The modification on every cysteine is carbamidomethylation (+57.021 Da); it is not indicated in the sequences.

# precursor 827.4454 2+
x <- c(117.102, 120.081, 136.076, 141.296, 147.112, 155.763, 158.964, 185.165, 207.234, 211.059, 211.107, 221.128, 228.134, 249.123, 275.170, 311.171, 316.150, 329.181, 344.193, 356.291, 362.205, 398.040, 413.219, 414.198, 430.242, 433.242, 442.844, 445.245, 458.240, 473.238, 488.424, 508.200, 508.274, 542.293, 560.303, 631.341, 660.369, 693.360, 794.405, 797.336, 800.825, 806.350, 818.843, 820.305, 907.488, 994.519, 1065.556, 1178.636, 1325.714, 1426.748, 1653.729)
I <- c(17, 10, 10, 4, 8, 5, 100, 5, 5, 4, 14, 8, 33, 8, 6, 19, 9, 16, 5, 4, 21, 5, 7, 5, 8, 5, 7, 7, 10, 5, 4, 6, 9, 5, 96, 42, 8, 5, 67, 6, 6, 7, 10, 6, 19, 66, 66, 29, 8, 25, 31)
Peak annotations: y1 at 147.112, y3 at 275.170, y4 at 362.205, y6 at 560.303, y7 at 631.341, y8 at 794.405, y9 at 907.488, y10 at 994.519, y11 at 1065.556, y12 at 1178.636, y13 at 1325.714, y14 at 1426.748, b2 at 228.134, b3 at 329.181, b6 at 660.369, y4-18 at 344.193, y5-18 at 445.245, y6-18 at 542.293, b2-17 at 211.107, b3-18 at 311.171, b4-18 at 458.240, int TF-28 at 221.128, int TF at 249.123, int PTSGA at 414.198, int TFLA at 433.242, imm F at 120.081, imm Y at 136.076
Potential peptides:
1) VQTFLASIYAPTSGAK [very strong]
Mods: none
Chemical formula: C76H120N18O23
Theoretical neutral mass: 1652.8774 Da
Mass error: -0.7 ppm
Share of listed intensity explained: 69%
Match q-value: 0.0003
Taxon: Nitrososphaera viennensis
Neutral mass: 1652.876 Da

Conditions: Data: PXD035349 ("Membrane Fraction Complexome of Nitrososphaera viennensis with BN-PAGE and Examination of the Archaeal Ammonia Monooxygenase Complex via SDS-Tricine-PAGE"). Species sampled: Nitrososphaera viennensis EN76. Conditions of this sample: strain: EN76; material: membrane fraction; medium: freshwater medium with ammonium chloride and pyruvate; setting: continuous bioreactor culture; extract: n-dodecyl-beta-D-maltoside solubilised membrane proteins, gel bands. Enzyme: trypsin. Data were collected on Q Exactive HF. Fragment peaks have been charge-reduced to 1+ wherever their charge could be determined.